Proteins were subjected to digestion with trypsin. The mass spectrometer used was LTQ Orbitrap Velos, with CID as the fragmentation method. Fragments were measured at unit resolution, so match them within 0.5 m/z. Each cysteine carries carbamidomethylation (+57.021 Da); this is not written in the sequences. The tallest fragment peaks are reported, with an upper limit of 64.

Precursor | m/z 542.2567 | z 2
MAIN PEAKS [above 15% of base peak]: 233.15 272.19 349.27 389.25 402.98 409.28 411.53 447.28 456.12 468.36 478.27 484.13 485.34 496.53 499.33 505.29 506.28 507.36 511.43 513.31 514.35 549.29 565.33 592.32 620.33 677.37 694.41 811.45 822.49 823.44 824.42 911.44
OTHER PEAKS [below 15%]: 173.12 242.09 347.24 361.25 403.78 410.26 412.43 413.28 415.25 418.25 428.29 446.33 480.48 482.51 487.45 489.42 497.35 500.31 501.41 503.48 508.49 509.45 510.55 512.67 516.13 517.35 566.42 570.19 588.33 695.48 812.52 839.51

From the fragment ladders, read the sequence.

The precursor, m/z 542.2567 with charge state 2+, has neutral mass 1082.499 Da.

y series, reading in from the C-terminus, initial value water plus a proton (19.018):
y? 349.27: +330.25 = a gap that this step does not resolve
y? 478.27: +129.00 = E
y? 549.29: +71.02 = A
y? 620.33: +71.04 = A
y? 677.37: +57.04 = G
y? 824.42: +147.05 = F
y? 911.44: +87.02 = S
From the last y ion to the whole peptide (MH+): 172.07 = tentatively A + T, or D + G, order unknown

b ladder (N-terminus first), start = proton (1.007):
b2 173.12: +172.11 = tentatively A + T, or D + G, order unknown
b? 822.49: +649.37 = a gap that this step does not resolve
Spacing between the final b ion and MH+ minus water: 243.01 = tentatively D + K/Q, or E + N, or G + W, or R + S, order unknown

Across the two ladders, b 822.49 to the complement of y 349.27: 87.25 = S

These singly charged ions give only part of the sequence: <gap 172.11>SFGAAES<gap 243.01>.

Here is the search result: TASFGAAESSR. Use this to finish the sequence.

172.11 Da is TA, whose residues add up to 172.085.
243.01 Da is SR, whose residues add up to 243.133.
Calculated mass 1082.499 Da; observed 1082.499 Da.

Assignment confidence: 99%
Assigned peaks: b2 at 173.12, b3-H2O at 242.09, y3 at 349.27, b4-H2O at 389.25, b5-H2O at 446.33, y9(2+) at 456.12, y4 at 478.27, b6-H2O at 517.35, y5 at 549.29, b7-H2O at 588.33, y6 at 620.33, y7 at 677.37, b9 at 822.49, b9 M+1 at 823.44, y8 at 824.42, y9 at 911.44